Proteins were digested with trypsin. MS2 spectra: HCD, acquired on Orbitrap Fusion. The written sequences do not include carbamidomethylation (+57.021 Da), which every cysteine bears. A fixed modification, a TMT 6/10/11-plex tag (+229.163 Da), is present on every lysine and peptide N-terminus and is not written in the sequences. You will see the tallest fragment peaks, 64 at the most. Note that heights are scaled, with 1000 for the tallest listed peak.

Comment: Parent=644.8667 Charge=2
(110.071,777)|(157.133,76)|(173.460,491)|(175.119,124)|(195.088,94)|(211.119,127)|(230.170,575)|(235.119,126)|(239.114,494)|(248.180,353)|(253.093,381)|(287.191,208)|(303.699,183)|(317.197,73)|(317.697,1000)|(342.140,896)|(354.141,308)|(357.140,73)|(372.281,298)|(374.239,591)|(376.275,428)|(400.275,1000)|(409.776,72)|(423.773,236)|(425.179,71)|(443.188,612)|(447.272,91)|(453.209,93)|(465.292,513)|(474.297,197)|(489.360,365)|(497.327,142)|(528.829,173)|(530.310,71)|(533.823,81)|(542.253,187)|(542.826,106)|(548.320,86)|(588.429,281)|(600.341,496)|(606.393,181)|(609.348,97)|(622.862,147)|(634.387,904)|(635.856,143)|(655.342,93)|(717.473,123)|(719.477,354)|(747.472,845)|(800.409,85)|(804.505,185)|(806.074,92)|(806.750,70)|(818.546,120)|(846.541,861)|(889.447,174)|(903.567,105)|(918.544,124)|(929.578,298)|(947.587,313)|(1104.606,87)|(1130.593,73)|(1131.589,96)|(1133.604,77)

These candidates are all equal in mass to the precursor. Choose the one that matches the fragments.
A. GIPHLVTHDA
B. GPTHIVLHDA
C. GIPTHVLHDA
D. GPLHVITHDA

A, which is GIPHLVTHDA. Ion types: b and y; matched: 17 for A, 6 for B, 9 for C and 12 for D.

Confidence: 0.99
Peak labels:
110.071,imm H
211.119,internal TH-CO
230.170,intact tag
235.119,internal PH
239.114,internal TH
253.093,internal HD
287.191,b1
342.140,y3
354.141,internal THD
372.281,a2
374.239,b5^2+
400.275,b2
423.773,b6^2+
425.179,y4-H2O
443.188,y4
447.272,internal PHLV
453.209,internal VTHD
465.292,b7-H2O^2+
474.297,b7^2+
497.327,b3
533.823,b8-H2O^2+
542.253,y5
542.826,b8^2+
548.320,internal PHLVT
600.341,b9^2+
606.393,a4
634.387,b4
635.856,precursor-H2O^2+
655.342,y6
719.477,a5
747.472,b5
818.546,a6
846.541,b6
889.447,y8
929.578,b7-H2O
947.587,b7